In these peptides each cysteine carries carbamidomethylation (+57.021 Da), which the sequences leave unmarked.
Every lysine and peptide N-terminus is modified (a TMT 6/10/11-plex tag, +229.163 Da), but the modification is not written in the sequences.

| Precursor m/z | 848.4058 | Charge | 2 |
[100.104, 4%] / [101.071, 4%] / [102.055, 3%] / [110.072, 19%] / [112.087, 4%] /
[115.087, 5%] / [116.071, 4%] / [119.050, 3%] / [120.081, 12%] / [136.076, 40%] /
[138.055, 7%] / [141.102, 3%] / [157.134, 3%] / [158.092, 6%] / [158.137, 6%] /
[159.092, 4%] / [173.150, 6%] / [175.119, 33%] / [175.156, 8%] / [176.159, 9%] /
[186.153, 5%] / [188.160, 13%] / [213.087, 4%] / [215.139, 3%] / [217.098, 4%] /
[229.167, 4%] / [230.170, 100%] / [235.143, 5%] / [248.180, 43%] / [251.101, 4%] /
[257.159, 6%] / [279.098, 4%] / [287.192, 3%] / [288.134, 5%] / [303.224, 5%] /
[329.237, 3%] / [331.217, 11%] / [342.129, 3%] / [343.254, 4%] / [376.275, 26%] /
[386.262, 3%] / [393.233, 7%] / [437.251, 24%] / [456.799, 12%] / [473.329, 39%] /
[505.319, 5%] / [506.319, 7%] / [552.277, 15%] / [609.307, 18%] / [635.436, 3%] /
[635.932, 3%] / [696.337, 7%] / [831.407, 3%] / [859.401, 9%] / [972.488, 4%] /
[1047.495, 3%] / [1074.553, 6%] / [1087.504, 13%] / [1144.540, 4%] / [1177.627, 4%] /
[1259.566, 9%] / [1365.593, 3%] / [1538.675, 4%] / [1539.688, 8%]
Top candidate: TYDSYLGDDYVR
Certainty: 99%
Mods: only the fixed ones
Theoretical neutral mass: 1694.7991 Da
Error: -1.2 ppm
Matched intensity: 48%
Bond coverage: 8 of 11
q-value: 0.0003
Organism: Bos taurus
Interpreted peaks: 175.119 (y1 +R), 437.251 (y3 +YV), 552.277 (y4 +D), 1087.504 (y9), 1365.593 (y11 +YD), 331.217 (b1 +T), 609.307 (b3 +YD), 696.337 (b4 +S), 859.401 (b5 +Y), 972.488 (b6 +L), 1144.540 (b8 +GD), 1259.566 (b9 +D), 158.092 (y1-NH3), 257.159 (y2-NH3), 303.224 (a1), 831.407 (a5), 112.087 (immonium R-NH3), 136.076 (immonium Y), 230.170 (intact tag)

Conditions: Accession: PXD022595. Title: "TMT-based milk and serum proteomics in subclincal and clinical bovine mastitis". Species: Bos taurus. The sample: material: serum. Proteins were proteolysed with trypsin. Spectra were acquired on Q Exactive.